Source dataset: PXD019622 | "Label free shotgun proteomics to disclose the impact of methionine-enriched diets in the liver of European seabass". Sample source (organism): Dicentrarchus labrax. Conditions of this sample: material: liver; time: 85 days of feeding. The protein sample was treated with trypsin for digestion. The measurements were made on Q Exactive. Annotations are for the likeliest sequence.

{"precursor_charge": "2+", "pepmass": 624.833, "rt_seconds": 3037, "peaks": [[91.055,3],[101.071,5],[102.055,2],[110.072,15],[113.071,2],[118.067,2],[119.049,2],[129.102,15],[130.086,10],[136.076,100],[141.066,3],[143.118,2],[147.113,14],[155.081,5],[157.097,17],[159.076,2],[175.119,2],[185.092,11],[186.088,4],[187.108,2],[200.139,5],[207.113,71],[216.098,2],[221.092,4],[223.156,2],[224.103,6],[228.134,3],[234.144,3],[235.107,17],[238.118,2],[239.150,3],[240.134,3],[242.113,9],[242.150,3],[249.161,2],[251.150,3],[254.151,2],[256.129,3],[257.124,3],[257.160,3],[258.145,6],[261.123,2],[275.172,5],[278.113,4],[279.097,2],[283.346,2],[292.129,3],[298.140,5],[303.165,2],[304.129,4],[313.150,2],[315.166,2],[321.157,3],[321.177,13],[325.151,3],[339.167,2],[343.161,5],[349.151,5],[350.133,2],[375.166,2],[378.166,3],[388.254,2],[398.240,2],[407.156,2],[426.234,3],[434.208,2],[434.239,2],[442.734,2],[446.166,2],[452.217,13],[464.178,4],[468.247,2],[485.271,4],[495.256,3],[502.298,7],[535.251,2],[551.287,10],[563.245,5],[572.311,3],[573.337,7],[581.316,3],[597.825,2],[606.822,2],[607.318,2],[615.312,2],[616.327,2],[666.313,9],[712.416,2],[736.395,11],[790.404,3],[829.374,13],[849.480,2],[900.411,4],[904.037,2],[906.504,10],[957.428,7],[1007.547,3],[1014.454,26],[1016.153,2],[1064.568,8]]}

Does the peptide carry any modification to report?
None.

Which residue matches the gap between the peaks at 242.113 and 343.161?
That is a gap of 101.048, so it matches threonine (T) (residue mass 101.048).

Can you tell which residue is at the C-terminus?
Lysine [K].

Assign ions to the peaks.
147.113 = y1, 275.172 = y2, 388.254 = y3, 502.298 = y4, 573.337 = y5, 736.395 = y6, 849.480 = y7, 906.504 = y8, 1007.547 = y9, 1064.568 = y10, 581.316 = y11++, 185.092 = b2, 242.113 = b3, 343.161 = b4, 129.102 = y1-H2O, 130.086 = y1-NH3, 257.160 = y2-H2O, 258.145 = y2-NH3, 485.271 = y4-NH3, 572.311 = y11-H2O++, 224.103 = b3-H2O, 325.151 = b4-H2O, 495.256 = b6-H2O, 157.097 = a2, 315.166 = a4, 216.098 = int GTG, 238.118 = int PGT-H2O, 256.129 = int PGT, 313.150 = int PGTG, 426.234 = int PGTGL, 101.071 = immonium Q, 136.076 = immonium Y

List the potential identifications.
1. SPGTGLYANLQK (prob. 99%)
Probably mixed in: AYGGAYDVMSSK, 2+, precursor 624.78. Ions: 234.144 = y2, 235.107 = b2, 292.129 = b3, 321.177 = y3, 349.151 = b4, 452.217 = y4, 551.287 = y5, 666.313 = y6, 829.374 = y7, 900.411 = y8, 957.428 = y9, 1014.454 = y10